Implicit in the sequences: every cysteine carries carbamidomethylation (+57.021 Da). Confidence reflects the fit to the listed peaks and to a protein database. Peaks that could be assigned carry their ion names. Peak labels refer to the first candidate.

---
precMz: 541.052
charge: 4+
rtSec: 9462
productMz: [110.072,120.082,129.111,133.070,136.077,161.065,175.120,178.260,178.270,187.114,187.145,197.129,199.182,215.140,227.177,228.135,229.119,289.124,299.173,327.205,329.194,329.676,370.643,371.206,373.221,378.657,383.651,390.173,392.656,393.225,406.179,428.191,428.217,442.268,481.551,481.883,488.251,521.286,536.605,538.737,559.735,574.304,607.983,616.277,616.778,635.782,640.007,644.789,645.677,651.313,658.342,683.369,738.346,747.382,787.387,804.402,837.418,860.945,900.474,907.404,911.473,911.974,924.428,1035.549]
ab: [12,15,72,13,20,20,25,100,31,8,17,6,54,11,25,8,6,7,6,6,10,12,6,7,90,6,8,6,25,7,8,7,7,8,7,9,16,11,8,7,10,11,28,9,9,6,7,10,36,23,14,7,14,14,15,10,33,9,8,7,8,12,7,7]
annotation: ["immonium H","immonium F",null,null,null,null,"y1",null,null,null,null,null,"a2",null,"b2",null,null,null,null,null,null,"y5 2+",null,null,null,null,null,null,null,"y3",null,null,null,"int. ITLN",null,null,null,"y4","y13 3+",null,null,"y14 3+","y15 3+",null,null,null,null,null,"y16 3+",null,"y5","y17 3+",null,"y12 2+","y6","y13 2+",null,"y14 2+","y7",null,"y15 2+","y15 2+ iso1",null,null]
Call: LLITLNHEVEVLEHQFAR
Est. probability: 0.99
Modifications: none; Formula: C98H157N27O28; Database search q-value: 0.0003; Protein: Soluble pyridine nucleotide transhydrogenase (RHE_CH01846, Q2K948)

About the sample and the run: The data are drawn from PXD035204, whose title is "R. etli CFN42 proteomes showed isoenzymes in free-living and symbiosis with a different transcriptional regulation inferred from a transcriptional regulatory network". organism=Rhizobium etli CFN 42. The sample: strain: CFN42; material: bacteroids from root nodules; setting: symbiosis with Phaseolus vulgaris; time: 18 days post-inoculation. Proteins were digested with trypsin. Instrument = LTQ; fragmentation = HCD.